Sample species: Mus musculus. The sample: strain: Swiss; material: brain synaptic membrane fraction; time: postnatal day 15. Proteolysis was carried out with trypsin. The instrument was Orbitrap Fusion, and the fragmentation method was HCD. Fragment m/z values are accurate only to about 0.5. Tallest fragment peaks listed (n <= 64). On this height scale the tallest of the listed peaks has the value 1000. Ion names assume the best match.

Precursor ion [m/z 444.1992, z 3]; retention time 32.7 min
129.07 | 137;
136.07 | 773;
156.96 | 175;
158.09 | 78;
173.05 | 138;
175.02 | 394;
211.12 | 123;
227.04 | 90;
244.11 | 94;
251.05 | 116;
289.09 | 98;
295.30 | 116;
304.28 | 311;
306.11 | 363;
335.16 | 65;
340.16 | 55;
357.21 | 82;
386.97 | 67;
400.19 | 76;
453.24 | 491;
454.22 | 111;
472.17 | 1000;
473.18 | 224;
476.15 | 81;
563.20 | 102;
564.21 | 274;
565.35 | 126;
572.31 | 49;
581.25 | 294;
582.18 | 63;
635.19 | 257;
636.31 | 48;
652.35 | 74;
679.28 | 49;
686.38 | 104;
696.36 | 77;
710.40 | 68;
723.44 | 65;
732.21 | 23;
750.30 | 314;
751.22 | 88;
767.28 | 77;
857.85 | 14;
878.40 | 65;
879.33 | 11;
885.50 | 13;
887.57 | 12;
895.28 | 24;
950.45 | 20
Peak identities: 136.07 Y immonium, 175.02 y1, 211.12 b2-17, 227.04 y3^2, 289.09 y2-17, 306.11 y2, 357.21 b3, 453.24 y3, 454.22 y3 13C, 472.17 b4, 473.18 b4 13C, 563.20 y4-18, 564.21 y4-17, 565.35 y4-17 13C, 581.25 y4, 582.18 y4 13C, 635.19 b5, 636.31 b5 13C, 679.28 y5-17, 696.36 y5, 732.21 b6-18, 750.30 b6, 751.22 b6 13C, 878.40 b7, 879.33 b7 13C
Likeliest peptide: AREDYDQFMR (prob. 0.99)
Formula: C56H83N17O19S
Precursor mass error: -1.1 ppm
Explained intensity: 73%
Cleavages seen: 7 of 9
From protein: Prickle-like protein 2 (Prickle2, Q80Y24)
Protein's organism: Mus musculus
Observed mass: 1329.576 Da